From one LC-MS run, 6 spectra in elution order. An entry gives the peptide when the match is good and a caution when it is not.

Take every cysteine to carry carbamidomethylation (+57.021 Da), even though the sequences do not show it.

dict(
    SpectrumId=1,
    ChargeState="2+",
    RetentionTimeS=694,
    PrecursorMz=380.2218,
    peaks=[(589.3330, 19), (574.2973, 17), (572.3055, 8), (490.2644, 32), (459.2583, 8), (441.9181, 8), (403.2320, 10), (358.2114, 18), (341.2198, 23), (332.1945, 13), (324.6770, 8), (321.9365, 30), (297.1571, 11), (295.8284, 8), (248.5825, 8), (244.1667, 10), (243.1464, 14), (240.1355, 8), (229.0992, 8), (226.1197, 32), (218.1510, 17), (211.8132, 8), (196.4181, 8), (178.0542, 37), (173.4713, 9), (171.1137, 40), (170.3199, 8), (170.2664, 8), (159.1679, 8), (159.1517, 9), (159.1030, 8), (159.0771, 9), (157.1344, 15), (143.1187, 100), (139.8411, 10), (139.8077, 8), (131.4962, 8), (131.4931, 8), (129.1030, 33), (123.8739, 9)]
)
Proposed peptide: AVVSANKA [0.90]
Mods: none
Cleavages seen: 5 of 7
Residues the ladder does not order: A1-V2, K7-A8
Ions assigned:
a2: 143.12
b2: 171.11
y2: 218.15
y3: 332.19
y4: 403.23
y5: 490.26
y6-17: 572.31
y6: 589.33

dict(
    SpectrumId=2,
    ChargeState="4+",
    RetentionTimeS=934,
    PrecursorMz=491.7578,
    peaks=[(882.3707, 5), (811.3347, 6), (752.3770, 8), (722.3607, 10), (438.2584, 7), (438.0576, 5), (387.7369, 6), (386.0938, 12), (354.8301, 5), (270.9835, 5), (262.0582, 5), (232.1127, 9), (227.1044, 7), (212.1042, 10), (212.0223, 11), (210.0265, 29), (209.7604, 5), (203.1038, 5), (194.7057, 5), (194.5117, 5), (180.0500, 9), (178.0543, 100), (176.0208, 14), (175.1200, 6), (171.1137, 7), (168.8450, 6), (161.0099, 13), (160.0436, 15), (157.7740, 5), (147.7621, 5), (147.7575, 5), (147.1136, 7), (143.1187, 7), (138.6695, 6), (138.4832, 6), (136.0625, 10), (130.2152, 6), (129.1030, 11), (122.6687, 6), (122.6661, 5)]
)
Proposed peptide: none found

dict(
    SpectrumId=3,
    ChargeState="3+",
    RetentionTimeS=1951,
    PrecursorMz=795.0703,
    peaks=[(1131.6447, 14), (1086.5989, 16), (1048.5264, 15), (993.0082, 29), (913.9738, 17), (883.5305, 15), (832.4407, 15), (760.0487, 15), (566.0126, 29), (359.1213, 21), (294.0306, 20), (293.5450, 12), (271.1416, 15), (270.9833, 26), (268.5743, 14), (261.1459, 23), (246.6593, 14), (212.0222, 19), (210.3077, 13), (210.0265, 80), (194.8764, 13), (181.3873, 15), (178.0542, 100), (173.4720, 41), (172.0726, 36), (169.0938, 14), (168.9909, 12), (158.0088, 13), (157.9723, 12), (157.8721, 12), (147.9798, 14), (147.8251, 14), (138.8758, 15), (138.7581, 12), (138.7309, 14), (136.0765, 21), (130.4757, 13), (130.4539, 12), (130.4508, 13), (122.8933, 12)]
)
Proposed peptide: GNVQSAYYDSVLHFEVNSILK [0.90]
Mods: none
Cleavages seen: 6 of 20
Residues the ladder does not order: G1-N2, S5-A6, Y8-L12, H13-K21
Ions assigned:
imm. Y: 136.08
b2: 172.07
b3: 271.14
y14^2: 832.44
y15^2: 913.97
y17^2: 993.01
y18-17^2: 1048.53
y9: 1086.60

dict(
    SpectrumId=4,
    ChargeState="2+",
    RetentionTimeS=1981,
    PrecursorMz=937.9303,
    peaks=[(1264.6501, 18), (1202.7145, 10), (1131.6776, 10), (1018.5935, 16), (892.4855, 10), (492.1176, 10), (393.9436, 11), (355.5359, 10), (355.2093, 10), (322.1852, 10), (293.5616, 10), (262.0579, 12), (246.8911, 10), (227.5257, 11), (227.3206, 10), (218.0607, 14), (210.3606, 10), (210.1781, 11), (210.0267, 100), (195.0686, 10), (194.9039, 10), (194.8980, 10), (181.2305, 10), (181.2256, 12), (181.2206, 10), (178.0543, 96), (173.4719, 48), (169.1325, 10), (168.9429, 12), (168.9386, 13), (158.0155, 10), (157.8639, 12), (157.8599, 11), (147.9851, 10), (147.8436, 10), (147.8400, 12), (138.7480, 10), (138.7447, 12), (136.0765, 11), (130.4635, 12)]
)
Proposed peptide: GCYTEGDSLTAMLESLK [0.60]
Ions assigned:
imm. Y: 136.08
b2: 218.06
y8: 892.49
y12: 1264.65

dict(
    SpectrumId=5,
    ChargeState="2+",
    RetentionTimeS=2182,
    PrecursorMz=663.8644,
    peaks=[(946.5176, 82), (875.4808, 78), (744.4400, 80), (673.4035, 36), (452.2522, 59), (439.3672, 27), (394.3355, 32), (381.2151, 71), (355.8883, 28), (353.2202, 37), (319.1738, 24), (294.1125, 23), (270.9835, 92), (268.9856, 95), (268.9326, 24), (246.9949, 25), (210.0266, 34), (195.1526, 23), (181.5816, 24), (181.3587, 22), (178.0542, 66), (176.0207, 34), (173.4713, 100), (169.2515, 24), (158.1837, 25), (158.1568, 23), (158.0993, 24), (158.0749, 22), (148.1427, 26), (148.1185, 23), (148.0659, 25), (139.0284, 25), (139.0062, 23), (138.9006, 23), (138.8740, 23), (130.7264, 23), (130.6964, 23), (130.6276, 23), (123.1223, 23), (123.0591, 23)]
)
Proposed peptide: no reliable match

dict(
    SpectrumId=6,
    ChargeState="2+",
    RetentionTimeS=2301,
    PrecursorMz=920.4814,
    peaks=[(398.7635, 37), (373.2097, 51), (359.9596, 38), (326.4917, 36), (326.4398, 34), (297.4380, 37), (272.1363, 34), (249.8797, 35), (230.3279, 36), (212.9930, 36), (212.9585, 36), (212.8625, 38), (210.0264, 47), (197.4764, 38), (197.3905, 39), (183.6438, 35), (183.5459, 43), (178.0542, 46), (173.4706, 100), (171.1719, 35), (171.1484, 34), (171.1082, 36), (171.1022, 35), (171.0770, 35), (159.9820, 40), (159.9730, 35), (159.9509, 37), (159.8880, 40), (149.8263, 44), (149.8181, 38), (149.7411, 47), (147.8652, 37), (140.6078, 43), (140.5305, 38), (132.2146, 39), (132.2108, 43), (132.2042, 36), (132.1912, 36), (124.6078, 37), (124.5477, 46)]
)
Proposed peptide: not identified

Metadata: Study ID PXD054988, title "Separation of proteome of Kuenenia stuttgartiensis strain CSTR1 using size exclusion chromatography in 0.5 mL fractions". The material is from Candidatus Kuenenia stuttgartensis. Sample details: run type: fraction series; strain: CSTR1; material: cell extract; extract: size exclusion fraction F4 (0.5 mL); fraction: F4. Protease: trypsin. Acquired on Orbitrap Fusion with HCD.